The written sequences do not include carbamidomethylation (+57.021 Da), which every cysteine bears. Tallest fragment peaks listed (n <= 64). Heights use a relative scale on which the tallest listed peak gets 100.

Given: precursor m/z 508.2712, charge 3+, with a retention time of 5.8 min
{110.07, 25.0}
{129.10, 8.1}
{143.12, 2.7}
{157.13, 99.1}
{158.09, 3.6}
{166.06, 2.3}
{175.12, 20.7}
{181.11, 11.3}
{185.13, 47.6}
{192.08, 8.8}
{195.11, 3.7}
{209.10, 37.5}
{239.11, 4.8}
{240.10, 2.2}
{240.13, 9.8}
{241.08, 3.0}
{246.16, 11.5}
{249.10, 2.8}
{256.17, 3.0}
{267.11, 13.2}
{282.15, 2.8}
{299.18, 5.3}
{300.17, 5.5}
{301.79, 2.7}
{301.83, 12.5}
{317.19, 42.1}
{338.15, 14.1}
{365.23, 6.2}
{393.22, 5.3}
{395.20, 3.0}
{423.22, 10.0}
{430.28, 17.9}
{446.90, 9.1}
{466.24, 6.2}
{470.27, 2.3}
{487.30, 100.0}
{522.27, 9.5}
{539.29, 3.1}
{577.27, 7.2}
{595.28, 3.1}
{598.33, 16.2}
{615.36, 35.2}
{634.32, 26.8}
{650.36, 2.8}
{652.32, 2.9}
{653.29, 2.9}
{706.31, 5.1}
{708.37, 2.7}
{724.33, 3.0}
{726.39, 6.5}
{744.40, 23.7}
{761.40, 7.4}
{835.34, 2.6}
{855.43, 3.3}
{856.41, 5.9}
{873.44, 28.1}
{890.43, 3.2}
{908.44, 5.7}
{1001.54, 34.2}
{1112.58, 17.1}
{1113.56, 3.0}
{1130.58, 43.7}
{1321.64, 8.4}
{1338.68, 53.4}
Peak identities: y5 (487.30) | a2 (157.13) | y12 (1338.68) | b2 (185.13) | y10 (1130.58) | y3 (317.19) | AH internal (209.10) | y6 (615.36) | y9 (1001.54) | y8 (873.44) | y11 2+ (634.32) | H immonium (110.07) | y7 (744.40) | y1 (175.12) | y4 (430.28) | y6-NH3 (598.33) | AHE internal (338.15) | HE internal (267.11) | y2 (246.16) | AH-CO internal (181.11) | y11 3+ (423.22) | b5 (522.27) | y12 3+ (446.90) | y12-NH3 (1321.64) | b7-H2O (761.40) | y13 2+ (726.39) | AHEK internal (466.24) | a4 (365.23) | y8-NH3 (856.41) | b8 (908.44) | y3-NH3 (300.17) | b4 (393.22) | HE-CO internal (239.11) | y1-NH3 (158.09) | y8-H2O (855.43) | b8-H2O (890.43) | b3 (256.17) | HEK internal (395.20) | y10-NH3 (1113.56) | HE-H2O internal (249.10) | b6 (650.36) | y5-NH3 (470.27)
Likeliest peptide: ALAHEKEEQGLAAR
P(correct): 99%
Chemical formula: C64H107N21O22; Share of listed intensity explained: 88%; Cleavages seen: 13 of 13; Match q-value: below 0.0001; Protein match: Chitin biosynthesis protein CHS5 (SMACR_05204, A0A8S8ZQU9); Residues: 392-405; Order not fixed by the main ion series: none

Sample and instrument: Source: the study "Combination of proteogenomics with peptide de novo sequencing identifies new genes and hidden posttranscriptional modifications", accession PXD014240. The sample was taken from Sordaria macrospora. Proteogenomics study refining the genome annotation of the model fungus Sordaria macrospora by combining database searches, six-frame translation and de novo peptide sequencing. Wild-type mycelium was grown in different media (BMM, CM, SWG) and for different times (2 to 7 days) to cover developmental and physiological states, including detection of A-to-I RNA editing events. Sample conditions: strain: R19027 (wild type); genotype: wild type; genome: PRJNA391581; material: mycelium; time: 7 days; medium: BMM liquid medium; method: trypsin digestion, pH 8. The proteins underwent trypsin digestion.